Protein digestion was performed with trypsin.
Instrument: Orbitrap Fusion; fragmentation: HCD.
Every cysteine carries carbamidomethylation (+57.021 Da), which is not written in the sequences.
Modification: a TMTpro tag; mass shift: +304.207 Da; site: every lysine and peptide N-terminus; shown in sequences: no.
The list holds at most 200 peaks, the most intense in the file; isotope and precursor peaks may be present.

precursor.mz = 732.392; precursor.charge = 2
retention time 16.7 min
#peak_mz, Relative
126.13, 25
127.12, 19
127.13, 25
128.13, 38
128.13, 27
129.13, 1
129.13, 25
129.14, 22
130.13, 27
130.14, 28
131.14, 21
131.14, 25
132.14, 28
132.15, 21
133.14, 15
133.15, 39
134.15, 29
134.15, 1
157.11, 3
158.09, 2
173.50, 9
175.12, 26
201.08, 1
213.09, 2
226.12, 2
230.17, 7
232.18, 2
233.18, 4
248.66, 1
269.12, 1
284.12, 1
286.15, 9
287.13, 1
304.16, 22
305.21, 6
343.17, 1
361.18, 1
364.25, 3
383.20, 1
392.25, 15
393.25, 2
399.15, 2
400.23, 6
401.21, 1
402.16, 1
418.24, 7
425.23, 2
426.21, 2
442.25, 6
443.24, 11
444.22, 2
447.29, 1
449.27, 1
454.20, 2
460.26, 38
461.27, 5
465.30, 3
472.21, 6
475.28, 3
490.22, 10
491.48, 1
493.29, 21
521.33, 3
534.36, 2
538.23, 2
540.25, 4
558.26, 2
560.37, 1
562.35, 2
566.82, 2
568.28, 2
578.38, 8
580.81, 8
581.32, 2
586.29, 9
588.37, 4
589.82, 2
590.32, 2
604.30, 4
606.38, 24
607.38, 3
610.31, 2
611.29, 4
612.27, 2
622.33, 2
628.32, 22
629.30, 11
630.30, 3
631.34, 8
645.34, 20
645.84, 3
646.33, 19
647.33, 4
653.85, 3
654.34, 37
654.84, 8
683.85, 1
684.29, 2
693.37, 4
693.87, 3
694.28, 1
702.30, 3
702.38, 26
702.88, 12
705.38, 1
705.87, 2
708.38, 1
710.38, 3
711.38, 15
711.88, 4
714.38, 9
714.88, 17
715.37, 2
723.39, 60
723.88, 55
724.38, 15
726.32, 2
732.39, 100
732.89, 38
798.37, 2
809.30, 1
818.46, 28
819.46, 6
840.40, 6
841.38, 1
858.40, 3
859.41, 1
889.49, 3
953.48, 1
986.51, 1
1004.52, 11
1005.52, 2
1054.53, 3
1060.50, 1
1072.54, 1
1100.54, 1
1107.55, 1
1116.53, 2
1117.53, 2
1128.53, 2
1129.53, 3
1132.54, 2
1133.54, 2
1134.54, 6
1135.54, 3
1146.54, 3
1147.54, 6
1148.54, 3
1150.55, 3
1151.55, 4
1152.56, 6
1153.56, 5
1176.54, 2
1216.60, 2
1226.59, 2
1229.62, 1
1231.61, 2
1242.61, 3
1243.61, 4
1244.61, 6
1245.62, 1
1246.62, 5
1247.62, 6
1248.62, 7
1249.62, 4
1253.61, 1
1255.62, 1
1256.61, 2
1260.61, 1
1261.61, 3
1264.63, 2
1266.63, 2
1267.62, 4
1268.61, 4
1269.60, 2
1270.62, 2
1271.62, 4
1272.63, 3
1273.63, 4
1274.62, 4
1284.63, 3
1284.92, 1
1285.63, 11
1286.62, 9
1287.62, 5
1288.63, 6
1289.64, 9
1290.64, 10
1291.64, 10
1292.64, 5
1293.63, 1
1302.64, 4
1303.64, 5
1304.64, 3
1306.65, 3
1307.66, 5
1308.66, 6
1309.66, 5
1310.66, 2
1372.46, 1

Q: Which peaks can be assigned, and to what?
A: 175.12 y1 +R, 304.16 y2 +E, 460.26 y3 +R, 646.33 y5 +AD, 858.40 y7 +PD, 1072.54 y9 +TL, 392.25 b1 +S, 493.29 b2 +T, 606.38 b3 +L, 818.46 b5 +PD, 889.49 b6 +A, 1004.52 b7 +D, 580.81 b8++ +R, 645.34 b9++ +E, 157.11 y1-H2O, 158.09 y1-NH3, 286.15 y2-H2O, 287.13 y2-NH3, 442.25 y3-H2O, 443.24 y3-NH3, 558.26 y4-NH3, 628.32 y5-H2O, 629.30 y5-NH3, 840.40 y7-H2O, 841.38 y7-NH3, 953.48 y8-H2O, 1054.53 y9-H2O, 475.28 b2-H2O, 588.37 b3-H2O, 986.51 b7-H2O, 364.25 a1, 465.30 a2, 578.38 a3, 723.39 parent-H2O++, 732.39 parent++, 213.09 int(PD), 284.12 int(PDA), 343.17 int(ADR), 399.15 int(PDAD), 472.21 int(ADRE), 684.29 int(PDADRE), 305.21 tag ion, 126.13 tag reporter, 127.12 tag reporter, 127.13 tag reporter, 128.13 tag reporter, 128.13 tag reporter, 129.13 tag reporter, 129.13 tag reporter, 129.14 tag reporter, 130.13 tag reporter, 130.14 tag reporter, 131.14 tag reporter, 131.14 tag reporter, 132.14 tag reporter, 132.15 tag reporter, 133.14 tag reporter, 133.15 tag reporter, 134.15 tag reporter, 134.15 tag reporter, 393.25 b1 isotope, 461.27 y3 isotope, 581.32 b8++ isotope, 607.38 b3 isotope, 630.30 y5-NH3 isotope, 645.84 b9++ isotope, 647.33 y5 isotope, 723.88 parent-H2O++ isotope, 724.38 parent-H2O++ 2nd isotope, 732.89 parent++ isotope, 819.46 b5 isotope, 859.41 y7 isotope, 1005.52 b7 isotope

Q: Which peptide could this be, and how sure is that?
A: STLPDADRER
P(correct): 99%
Other candidates: n/a

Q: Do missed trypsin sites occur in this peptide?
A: Count: 1. Location: after R8.